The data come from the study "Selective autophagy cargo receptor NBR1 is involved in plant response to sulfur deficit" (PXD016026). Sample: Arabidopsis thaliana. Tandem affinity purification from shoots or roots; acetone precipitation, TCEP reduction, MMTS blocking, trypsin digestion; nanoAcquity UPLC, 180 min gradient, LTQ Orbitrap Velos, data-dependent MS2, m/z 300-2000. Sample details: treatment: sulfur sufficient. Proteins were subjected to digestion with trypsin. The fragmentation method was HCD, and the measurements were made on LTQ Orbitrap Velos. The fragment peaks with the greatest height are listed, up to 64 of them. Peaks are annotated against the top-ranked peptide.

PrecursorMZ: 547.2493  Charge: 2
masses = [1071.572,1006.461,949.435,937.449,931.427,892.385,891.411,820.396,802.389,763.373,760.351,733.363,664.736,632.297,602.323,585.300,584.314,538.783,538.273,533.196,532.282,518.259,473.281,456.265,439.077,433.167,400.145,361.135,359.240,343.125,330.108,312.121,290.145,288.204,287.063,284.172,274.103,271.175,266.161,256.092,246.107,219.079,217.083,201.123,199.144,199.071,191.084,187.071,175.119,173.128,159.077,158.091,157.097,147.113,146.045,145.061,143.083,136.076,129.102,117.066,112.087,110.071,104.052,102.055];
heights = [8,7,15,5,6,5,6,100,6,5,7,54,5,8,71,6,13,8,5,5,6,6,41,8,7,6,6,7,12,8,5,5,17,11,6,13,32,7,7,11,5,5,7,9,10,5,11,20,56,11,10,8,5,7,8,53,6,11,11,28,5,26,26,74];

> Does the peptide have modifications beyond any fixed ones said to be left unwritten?
Negative.

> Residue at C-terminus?
Arginine, i.e. R.

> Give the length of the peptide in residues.
Residue count: 10.

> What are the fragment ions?
175.119 is y(1) +R, 288.204 is y(2) +L, 359.240 is y(3) +A, 473.281 is y(4) +N, 602.323 is y(5) +E, 733.363 is y(6) +M, 820.396 is y(7) +S, 949.435 is y(8) +E, 1006.461 is y(9) +G, 145.061 is b(2) +SG, 274.103 is b(3) +E, 361.135 is b(4) +S, 158.091 is y(1)-NH3, 271.175 is y(2)-NH3, 584.314 is y(5)-H2O, 585.300 is y(5)-NH3, 802.389 is y(7)-H2O, 931.427 is y(8)-H2O, 256.092 is b(3)-H2O, 343.125 is b(4)-H2O, 117.066 is a(2), 246.107 is a(3), 159.077 is int. GE-CO, 187.071 is int. GE, 191.084 is int. SM-CO, 199.071 is int. ES-H2O, 217.083 is int. ES, 219.079 is int. SM, 102.055 is imm. E, 104.052 is imm. M, 112.087 is imm. R-NH3

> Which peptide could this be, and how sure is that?
SGESMENALR (prob. 99%)

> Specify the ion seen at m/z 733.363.
m/z 733.363 is due to y(6), that is, the last 6 residues (MENALR), charge 1+.

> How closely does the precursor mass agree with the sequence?
theoretical_mz=547.2508; error=-2.7 ppm.